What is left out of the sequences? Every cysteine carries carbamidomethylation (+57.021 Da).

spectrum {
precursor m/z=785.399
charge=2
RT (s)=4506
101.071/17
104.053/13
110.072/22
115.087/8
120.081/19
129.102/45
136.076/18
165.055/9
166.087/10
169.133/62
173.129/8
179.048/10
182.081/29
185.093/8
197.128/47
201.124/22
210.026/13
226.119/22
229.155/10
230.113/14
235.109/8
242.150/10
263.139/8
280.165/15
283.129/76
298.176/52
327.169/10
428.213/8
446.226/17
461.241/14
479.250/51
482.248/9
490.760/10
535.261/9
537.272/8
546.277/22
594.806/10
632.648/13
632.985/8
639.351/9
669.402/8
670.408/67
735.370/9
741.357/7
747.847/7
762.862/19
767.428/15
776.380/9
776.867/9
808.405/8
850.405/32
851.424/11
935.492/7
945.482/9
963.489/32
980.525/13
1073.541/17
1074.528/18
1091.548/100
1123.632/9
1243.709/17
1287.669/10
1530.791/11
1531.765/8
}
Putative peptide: SPVNHSLDLQPVTY
How sure: very strong
PTMs: none; Calculated monoisotopic mass: 1568.7835 Da; Matched intensity: 62%; Protein match: Mothers against decapentaplegic homolog 2 (SMAD2, Q15796); Residues: 255-268; Measured neutral mass: 1568.783 Da; Stretches of unproven order: S1-P2, V3-H5, S6-D8
Explained peaks: b10+ (1091.548); y2+ (283.129); int PV-CO (169.133); int PVT (298.176); y4+ (479.250); int PV (197.128); b8+ (850.405); b9+ (963.489); y1+ (182.081); b10++ (546.277); int QP (226.119); int SL (201.124); immonium H (110.072); immonium Y (136.076); b10-NH3+ (1074.528); immonium Q (101.071); b10-H2O+ (1073.541); int PVT-H2O (280.165); y4-H2O+ (461.241); b12+ (1287.669); b11++ (594.806); int LQ (242.150); b9-H2O+ (945.482); b5+ (535.261); b9++ (482.248); b10-H2O++ (537.272); int SL-CO (173.129); b2+ (185.093); a9+ (935.492)

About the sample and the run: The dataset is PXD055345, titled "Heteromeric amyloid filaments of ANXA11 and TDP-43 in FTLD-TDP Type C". The material is from Homo sapiens. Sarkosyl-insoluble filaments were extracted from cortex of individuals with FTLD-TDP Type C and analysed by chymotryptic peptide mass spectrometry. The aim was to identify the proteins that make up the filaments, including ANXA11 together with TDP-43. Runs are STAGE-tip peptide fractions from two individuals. Conditions of this sample: material: prefrontal cortex, sarkosyl-insoluble filament extract; clinical group: FTLD-TDP type C; extract: sarkosyl-insoluble, chymotrypsin digest; fraction: 3. Proteolysis: chymotrypsin. Run on Q Exactive Plus, fragmented with HCD.